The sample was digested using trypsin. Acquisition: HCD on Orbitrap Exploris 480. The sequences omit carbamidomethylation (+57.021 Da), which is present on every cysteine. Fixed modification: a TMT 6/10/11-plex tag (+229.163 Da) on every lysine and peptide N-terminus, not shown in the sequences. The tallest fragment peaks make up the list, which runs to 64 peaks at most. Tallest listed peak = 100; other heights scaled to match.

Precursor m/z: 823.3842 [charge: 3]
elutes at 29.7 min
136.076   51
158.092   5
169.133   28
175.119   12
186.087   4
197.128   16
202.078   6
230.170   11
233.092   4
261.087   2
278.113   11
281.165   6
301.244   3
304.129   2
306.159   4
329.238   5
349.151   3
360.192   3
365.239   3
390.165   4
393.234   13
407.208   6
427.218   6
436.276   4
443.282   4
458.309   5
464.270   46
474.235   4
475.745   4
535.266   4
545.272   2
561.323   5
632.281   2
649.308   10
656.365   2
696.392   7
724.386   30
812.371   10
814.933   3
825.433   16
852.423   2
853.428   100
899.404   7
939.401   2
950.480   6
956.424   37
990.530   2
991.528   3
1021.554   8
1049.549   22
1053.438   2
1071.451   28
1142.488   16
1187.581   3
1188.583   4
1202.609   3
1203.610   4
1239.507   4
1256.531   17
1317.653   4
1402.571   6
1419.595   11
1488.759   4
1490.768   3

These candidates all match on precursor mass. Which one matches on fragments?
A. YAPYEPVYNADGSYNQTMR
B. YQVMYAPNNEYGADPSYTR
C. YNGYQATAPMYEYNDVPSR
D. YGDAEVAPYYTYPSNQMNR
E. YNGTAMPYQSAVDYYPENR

Answer: A

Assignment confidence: high, 99%
Assignments:
y1+ 175.119
y2+ 306.159
y3+ 407.208
y4+ 535.266
y5+ 649.308
y6+ 812.371
y7+ 899.404
y8+ 956.424
y9+ 1071.451
y10+ 1142.488
y11+ 1256.531
y12+ 1419.595
b1+ 393.234
b2+ 464.270
b3+ 561.323
b4+ 724.386
b5+ 853.428
b6+ 950.480
b7+ 1049.549
y1-NH3+ 158.092
y5-NH3+ 632.281
y8-NH3+ 939.401
y9-H2O+ 1053.438
y11-NH3+ 1239.507
y12-NH3+ 1402.571
a1+ 365.239
a2+ 436.276
a4+ 696.392
a5+ 825.433
a7+ 1021.554
int(PV-CO) 169.133
int(NA) 186.087
int(PV) 197.128
int(YN) 278.113
int(YNA) 349.151
int(PVY) 360.192
int(PYE) 390.165
int(PVYN) 474.235
int(PVYNA) 545.272
Y immonium 136.076
tag ion 230.170